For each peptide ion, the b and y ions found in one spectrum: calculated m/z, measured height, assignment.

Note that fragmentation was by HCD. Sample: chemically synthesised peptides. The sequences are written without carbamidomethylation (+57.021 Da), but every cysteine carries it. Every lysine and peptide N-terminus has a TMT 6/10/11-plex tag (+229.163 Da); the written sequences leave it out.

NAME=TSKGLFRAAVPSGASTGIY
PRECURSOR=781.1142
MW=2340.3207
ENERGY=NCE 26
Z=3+
M/Z,height (%),annotation
182.081,36,y1
295.165,23,y2
352.187,5,y3
453.234,5,y4
540.266,3,y5
624.895,3,b7++
695.932,13,b9++
745.466,41,b10++
837.509,5,b12++
852.410,8,y9
866.020,8,b13++
901.538,23,b14++
945.054,26,b15++
995.578,18,b16++
1024.089,100,b17++
1080.631,10,b18++
$$$$

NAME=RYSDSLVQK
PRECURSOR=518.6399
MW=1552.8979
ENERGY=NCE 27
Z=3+
M/Z,height (%),annotation
193.639,2,b1++
252.671,7,y2++
302.205,10,y3++
318.687,2,b3++
376.200,100,b4++
376.276,20,y1
419.716,11,b5++
476.258,26,b6++
503.293,4,y7++
504.334,60,y2
525.793,65,b7++
589.822,19,b8++
603.403,17,y3
716.487,3,y4
803.519,29,y5
951.510,6,b6
$$$$

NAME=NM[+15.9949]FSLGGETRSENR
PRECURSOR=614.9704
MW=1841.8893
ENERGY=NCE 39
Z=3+
M/Z,height (%),annotation
175.119,47,y1
289.162,88,y2
331.172,15,y5++
344.213,29,b1
381.696,100,y6++
418.204,4,y3
474.728,3,y8++
491.249,14,b2
503.239,6,y9++
505.237,21,y4
559.781,10,y10++
603.297,8,y11++
638.317,6,b3
676.831,10,y12++
725.349,7,b4
777.875,4,b12++
834.896,3,b13++
$$$$

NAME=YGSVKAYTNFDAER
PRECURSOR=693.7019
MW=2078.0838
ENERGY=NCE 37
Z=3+
M/Z,height (%),annotation
175.119,83,y1
304.162,6,y2
375.199,100,y3
393.234,15,b1
490.226,7,y4
497.310,33,b5++
532.829,30,b6++
537.287,10,b3
614.361,30,b7++
636.355,10,b4
664.884,21,b8++
721.906,28,b9++
795.440,6,b10++
843.936,26,y13++
852.385,7,y7
852.953,69,b11++
888.472,13,b12++
952.993,16,b13++
1086.485,7,y9
$$$$

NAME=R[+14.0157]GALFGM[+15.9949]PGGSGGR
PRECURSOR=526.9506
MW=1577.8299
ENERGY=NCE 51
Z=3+
M/Z,height (%),annotation
175.119,46,y1
200.647,3,b1++
229.158,9,b2++
232.140,5,y2
264.676,21,b3++
289.162,18,y3
294.148,8,y7++
321.218,19,b4++
376.194,12,y4
394.753,21,b5++
400.287,9,b1
423.263,25,b6++
433.215,33,y5
457.308,11,b2
490.237,100,y6
528.346,10,b3
587.290,65,y7
641.430,20,b4
788.498,8,b5
845.519,15,b6
$$$$

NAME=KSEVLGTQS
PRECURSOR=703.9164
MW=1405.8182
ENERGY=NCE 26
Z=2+
M/Z,height (%),annotation
106.050,1,y1
234.108,15,y2
335.156,4,y3
392.178,4,y4
451.789,21,b4++
505.262,6,y5
508.331,43,b5++
536.842,16,b6++
587.366,46,b7++
604.330,2,y6
651.395,100,b8++
803.503,7,b3
902.571,13,b4
1015.655,13,b5
1072.677,9,b6
1173.724,10,b7
$$$$